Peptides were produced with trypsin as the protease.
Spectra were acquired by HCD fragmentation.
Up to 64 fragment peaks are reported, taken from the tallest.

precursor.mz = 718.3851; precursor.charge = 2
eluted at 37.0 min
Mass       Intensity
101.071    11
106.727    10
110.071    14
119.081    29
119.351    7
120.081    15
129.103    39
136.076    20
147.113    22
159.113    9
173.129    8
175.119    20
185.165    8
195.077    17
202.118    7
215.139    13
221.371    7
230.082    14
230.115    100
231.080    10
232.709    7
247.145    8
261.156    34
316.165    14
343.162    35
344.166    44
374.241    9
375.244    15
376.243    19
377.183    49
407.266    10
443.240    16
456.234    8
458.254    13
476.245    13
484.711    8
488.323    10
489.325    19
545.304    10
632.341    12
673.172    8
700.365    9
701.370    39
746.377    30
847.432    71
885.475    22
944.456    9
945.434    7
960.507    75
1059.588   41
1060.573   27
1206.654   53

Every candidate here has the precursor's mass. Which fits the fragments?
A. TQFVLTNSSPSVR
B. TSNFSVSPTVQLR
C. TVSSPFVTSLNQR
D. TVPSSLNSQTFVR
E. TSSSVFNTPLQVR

A = TQFVLTNSSPSVR.

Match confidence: 99%
Peaks accounted for: 230.115 b2, 960.507 y9, 847.432 y8, 1206.654 y11, 377.183 b3, 1059.588 y10, 746.377 y7, 175.119 y1, 120.081 imm(F), 215.139 internal-LT, 476.245 b4, 632.341 y6, 101.071 imm(Q), 545.304 y5, 247.145 internal-FV, 202.118 a2